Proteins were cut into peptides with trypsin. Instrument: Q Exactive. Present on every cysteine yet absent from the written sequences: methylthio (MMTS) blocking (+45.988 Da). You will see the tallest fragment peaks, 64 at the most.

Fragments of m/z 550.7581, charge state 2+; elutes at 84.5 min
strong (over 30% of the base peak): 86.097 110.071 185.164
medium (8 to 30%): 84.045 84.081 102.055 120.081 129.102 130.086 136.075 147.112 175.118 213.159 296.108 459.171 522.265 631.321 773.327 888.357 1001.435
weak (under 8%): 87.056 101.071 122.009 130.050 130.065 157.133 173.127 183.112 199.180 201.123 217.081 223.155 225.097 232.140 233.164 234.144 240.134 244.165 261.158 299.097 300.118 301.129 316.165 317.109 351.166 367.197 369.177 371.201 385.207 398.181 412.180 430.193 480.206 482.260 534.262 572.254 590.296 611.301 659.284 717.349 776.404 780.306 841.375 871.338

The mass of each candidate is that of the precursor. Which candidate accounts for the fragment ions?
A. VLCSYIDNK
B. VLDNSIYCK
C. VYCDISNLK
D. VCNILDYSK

B, which is VLDNSIYCK. A count of matched b and y ions gives 5 for A, 9 for B, 2 for C and 3 for D.

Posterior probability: 0.99
Ion assignments: {"147.112": "y1", "296.108": "y2", "459.171": "y3", "572.254": "y4", "659.284": "y5", "773.327": "y6", "888.357": "y7", "1001.435": "y8", "213.159": "b2", "129.102": "y1-H2O", "130.086": "y1-NH3", "185.164": "a2", "299.097": "int. DNS-H2O", "317.109": "int. DNS", "430.193": "int. LDNS", "84.081": "imm K-NH3", "86.097": "imm L/I", "87.056": "imm N", "136.075": "imm Y"}